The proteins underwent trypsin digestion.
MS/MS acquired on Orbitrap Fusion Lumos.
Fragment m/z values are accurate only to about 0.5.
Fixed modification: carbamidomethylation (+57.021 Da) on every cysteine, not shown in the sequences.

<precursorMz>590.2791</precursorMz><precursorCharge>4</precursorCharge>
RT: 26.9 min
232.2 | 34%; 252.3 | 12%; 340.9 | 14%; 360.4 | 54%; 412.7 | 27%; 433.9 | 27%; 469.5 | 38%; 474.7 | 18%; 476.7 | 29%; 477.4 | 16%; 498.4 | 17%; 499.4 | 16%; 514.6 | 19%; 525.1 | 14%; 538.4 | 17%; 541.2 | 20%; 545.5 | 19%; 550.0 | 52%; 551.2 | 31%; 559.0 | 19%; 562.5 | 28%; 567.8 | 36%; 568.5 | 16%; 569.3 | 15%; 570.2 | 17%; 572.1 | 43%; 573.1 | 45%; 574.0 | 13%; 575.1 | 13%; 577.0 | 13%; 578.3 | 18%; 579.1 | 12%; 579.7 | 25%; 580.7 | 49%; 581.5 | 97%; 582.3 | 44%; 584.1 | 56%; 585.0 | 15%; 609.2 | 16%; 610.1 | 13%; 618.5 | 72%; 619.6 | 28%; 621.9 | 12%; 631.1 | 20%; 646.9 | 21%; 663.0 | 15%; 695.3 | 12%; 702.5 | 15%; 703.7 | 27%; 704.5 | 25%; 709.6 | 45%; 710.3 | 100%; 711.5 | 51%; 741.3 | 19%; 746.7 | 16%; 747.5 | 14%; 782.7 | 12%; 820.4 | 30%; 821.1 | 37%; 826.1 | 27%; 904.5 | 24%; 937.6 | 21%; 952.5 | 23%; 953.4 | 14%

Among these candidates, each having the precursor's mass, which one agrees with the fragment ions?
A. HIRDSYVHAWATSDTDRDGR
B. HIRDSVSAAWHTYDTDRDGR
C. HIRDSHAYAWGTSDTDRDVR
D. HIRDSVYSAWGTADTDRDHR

B. Compare the matched b and y ions: 12 for A, 26 for B, 10 for C and 7 for D.

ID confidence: 0.99
Peak labels: y2 232.2; y4++ 252.3; y6++ 360.4; b8++ 433.9; b9++ 469.5; y9++ 550.0; b10++ 562.5; y15+++ 584.1; y10++ or y5 618.5; b11++ 631.1; y11++ 711.5; y13++ 782.7; b14++ 820.4; y14++ 826.1; b9 937.6